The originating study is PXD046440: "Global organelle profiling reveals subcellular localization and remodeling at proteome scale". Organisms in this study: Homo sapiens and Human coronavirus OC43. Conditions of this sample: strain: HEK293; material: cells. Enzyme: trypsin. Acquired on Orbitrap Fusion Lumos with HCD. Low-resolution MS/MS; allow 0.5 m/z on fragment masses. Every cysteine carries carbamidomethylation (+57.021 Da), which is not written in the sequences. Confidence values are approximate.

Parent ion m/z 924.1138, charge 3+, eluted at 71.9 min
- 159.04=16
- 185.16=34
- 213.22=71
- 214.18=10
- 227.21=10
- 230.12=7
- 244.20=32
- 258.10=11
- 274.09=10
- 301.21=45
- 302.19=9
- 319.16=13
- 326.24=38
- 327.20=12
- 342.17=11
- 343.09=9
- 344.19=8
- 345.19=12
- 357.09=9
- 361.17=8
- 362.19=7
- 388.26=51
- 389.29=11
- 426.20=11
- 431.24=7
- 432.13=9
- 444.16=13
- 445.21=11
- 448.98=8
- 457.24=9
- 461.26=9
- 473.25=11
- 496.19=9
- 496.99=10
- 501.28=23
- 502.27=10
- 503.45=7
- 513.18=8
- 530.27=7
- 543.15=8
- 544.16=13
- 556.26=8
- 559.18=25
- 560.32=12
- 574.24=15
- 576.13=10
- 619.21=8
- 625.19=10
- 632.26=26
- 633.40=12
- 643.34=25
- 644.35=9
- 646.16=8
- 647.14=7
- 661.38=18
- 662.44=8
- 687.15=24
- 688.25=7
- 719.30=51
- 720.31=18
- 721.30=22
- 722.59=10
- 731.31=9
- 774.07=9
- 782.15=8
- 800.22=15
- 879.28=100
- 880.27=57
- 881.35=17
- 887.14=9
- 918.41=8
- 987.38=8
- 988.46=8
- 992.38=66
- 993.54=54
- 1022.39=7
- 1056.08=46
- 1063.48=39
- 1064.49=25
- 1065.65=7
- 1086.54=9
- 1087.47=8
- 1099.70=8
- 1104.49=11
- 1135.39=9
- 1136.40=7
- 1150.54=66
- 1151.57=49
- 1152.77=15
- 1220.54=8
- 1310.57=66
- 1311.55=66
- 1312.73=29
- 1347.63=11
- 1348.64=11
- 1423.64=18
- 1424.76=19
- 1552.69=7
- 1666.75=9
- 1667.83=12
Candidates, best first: {"VLIFTSPCSVDQLCSALCSMLSGPK": "confident"}
Calculated mass: 2769.3210 Da; Mass error: -0.5 ppm; Source protein: Tuberin (TSC2, P49815); Location: 721-745; Species: Homo sapiens; Observed mass: 2769.320 Da; Order not shown by the fragments: V1-L2, P7-V10, D11-Q12, P24-K25
Annotated peaks:
- y2, 244.20
- y3, 301.21
- y4, 388.26
- y5, 501.28
- y6, 632.26
- y7, 719.30
- y8, 879.28
- y9, 992.38
- y9^2, 496.99
- y10, 1063.48
- y11, 1150.54
- y12, 1310.57
- y13, 1423.64
- y15, 1666.75
- b2, 213.22
- b3, 326.24
- b4, 473.25
- b5, 574.24
- b6, 661.38
- b10, 1104.49
- b12, 1347.63
- b13^2, 731.31
- b20^2, 1135.39
- y2-NH3, 227.21
- b5-H2O, 556.26
- b6-H2O, 643.34
- b9-H2O, 987.38
- b10-H2O, 1086.54
- a2, 185.16
- y4 isotope, 389.29
- y5 isotope, 502.27
- y6 isotope, 633.40
- b6-H2O isotope, 644.35
- b6 isotope, 662.44
- y7 isotope, 720.31
- y8 isotope, 880.27
- y9 isotope, 993.54
- y10 isotope, 1064.49
- b10-H2O isotope, 1087.47
- y11 isotope, 1151.57
- y12 isotope, 1311.55
- b12 isotope, 1348.64
- y13 isotope, 1424.76